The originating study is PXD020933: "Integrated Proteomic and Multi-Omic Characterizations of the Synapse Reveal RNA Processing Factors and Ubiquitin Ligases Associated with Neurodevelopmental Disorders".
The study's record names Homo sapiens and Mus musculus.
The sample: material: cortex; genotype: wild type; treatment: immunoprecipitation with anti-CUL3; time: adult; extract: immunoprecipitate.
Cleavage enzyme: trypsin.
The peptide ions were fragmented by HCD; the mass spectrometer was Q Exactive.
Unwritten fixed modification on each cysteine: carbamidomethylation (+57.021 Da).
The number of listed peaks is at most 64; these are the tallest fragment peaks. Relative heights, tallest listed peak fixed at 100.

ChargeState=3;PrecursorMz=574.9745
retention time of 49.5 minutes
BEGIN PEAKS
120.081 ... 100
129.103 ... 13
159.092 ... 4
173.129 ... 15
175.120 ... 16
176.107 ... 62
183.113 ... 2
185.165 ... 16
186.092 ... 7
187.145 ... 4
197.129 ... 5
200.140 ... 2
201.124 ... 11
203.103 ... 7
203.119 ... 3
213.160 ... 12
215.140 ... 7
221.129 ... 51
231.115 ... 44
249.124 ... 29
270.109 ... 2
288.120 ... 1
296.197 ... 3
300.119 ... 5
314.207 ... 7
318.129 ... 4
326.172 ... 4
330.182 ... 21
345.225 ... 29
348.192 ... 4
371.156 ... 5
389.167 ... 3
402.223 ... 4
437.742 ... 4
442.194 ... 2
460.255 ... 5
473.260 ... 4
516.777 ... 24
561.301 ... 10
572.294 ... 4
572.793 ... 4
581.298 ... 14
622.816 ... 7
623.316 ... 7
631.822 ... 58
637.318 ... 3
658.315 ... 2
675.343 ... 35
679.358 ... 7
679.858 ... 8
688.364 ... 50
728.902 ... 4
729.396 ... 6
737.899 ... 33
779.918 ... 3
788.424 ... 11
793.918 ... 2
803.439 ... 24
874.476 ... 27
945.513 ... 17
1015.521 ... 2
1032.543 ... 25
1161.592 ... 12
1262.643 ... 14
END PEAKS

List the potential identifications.
FTVLTESAAKNTDAVR
Estimated confidence: high, 99%

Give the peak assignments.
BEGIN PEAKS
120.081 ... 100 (immonium F)
129.103 ... 13 (none)
159.092 ... 4 (none)
173.129 ... 15 (int. TV-CO)
175.120 ... 16 (y1)
176.107 ... 62 (none)
183.113 ... 2 (int. TV-H2O)
185.165 ... 16 (int. VL-CO)
186.092 ... 7 (none)
187.145 ... 4 (int. LT-CO)
197.129 ... 5 (int. LT-H2O)
200.140 ... 2 (int. AK)
201.124 ... 11 (int. TV)
203.103 ... 7 (none)
203.119 ... 3 (none)
213.160 ... 12 (int. VL)
215.140 ... 7 (int. LT)
221.129 ... 51 (a2)
231.115 ... 44 (b2-H2O)
249.124 ... 29 (b2)
270.109 ... 2 (int. ESA-H2O)
288.120 ... 1 (int. ESA)
296.197 ... 3 (int. TVL-H2O)
300.119 ... 5 (int. TES-H2O)
314.207 ... 7 (int. TVL)
318.129 ... 4 (int. TES)
326.172 ... 4 (none)
330.182 ... 21 (b3-H2O)
345.225 ... 29 (y3)
348.192 ... 4 (b3)
371.156 ... 5 (none)
389.167 ... 3 (int. TESA)
402.223 ... 4 (y7 2+)
437.742 ... 4 (y8 2+)
442.194 ... 2 (none)
460.255 ... 5 (y4)
473.260 ... 4 (y9 2+)
516.777 ... 24 (y10 2+)
561.301 ... 10 (y5)
572.294 ... 4 (y11-H2O 2+)
572.793 ... 4 (y11-H2O 2+ isotope)
581.298 ... 14 (y11 2+)
622.816 ... 7 (y12-H2O 2+)
623.316 ... 7 (y12-H2O 2+ isotope)
631.822 ... 58 (y12 2+)
637.318 ... 3 (none)
658.315 ... 2 (y6-NH3)
675.343 ... 35 (y6)
679.358 ... 7 (y13-H2O 2+)
679.858 ... 8 (y13-H2O 2+ isotope)
688.364 ... 50 (y13 2+)
728.902 ... 4 (none)
729.396 ... 6 (none)
737.899 ... 33 (y14 2+)
779.918 ... 3 (none)
788.424 ... 11 (y15 2+)
793.918 ... 2 (none)
803.439 ... 24 (y7)
874.476 ... 27 (y8)
945.513 ... 17 (y9)
1015.521 ... 2 (y10-NH3)
1032.543 ... 25 (y10)
1161.592 ... 12 (y11)
1262.643 ... 14 (y12)
END PEAKS

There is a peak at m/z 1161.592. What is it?
For m/z 1161.592, the assignment is y11: the last 11 residues (ESAAKNTDAVR), charge 1+.